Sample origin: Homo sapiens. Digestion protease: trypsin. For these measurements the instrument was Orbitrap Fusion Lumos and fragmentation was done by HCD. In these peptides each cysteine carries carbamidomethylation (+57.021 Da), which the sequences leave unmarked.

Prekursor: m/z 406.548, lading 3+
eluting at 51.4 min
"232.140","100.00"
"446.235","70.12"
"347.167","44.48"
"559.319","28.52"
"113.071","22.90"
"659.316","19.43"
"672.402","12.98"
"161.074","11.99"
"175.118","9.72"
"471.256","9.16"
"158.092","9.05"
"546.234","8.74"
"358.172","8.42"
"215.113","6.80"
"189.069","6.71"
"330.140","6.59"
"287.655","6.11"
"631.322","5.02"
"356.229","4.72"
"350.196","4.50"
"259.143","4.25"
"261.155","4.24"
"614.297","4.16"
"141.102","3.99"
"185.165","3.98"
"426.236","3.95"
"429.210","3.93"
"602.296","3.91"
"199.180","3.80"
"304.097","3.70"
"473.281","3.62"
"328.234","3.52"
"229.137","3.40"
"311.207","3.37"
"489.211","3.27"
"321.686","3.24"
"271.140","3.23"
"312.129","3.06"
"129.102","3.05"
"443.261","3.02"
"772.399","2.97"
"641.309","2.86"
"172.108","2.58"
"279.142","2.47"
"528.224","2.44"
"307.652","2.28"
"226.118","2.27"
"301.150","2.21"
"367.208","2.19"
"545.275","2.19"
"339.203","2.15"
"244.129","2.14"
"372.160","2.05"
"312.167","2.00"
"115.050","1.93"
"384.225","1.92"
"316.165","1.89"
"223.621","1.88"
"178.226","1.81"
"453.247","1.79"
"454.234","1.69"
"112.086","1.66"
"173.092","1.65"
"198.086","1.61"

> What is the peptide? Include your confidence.
GMDK[+114.0429]LIVDGR, high

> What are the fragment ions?
y2: 232.140
y4: 446.235
y3: 347.167
y5: 559.319
b5: 659.316
y6: 672.402
a2: 161.074
y1: 175.118
DK[+114.0429]L internal: 471.256
y1-17: 158.092
b4: 546.234
DK[+114.0429] internal: 358.172
y2-17: 215.113
b2: 189.069
y3-17: 330.140
a5: 631.322
K[+114.0429]L internal: 356.229
y4-17: 429.210
MDK[+114.0429]L internal: 602.296
b3: 304.097
K[+114.0429]L-28 internal: 328.234
MDK[+114.0429] internal: 489.211
b6: 772.399
b5-18: 641.309
b4-18: 528.224
y4(2+): 223.621
immonium R-17: 112.086